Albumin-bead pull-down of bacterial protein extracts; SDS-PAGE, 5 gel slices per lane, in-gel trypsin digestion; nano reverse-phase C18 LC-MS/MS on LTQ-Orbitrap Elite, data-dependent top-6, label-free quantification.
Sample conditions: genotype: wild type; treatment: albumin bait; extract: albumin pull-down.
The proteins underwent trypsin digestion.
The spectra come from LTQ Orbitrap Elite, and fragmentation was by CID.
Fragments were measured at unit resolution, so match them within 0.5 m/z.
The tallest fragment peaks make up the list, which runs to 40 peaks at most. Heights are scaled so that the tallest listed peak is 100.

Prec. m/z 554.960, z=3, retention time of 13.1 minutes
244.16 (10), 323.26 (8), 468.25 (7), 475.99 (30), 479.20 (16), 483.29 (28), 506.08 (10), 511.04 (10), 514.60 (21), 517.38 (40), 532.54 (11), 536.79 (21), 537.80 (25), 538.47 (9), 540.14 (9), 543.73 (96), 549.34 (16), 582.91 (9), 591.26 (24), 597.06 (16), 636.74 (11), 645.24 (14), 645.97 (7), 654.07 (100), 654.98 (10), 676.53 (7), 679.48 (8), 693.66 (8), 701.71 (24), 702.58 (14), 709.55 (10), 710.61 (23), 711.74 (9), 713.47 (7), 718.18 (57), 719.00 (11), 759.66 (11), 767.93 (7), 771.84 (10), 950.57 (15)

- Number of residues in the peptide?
  Number of residues: 15.

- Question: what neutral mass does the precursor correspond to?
  1661.858 Da, i.e. (m/z − 1.00728) × 3.

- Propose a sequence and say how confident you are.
  NNKNNKPQNQPAAPK - almost certain

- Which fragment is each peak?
  244.16: y2, 483.29: y5, 950.57: y9, 475.99: y9 2+, 540.14: y10 2+, 597.06: y11 2+, 654.07: y12 2+, 718.18: y13 2+, 479.20: y13 3+, 517.38: y14 3+, 713.47: b6, 591.26: b10 2+, 710.61: b13 2+, 549.34: precursor-H2O 3+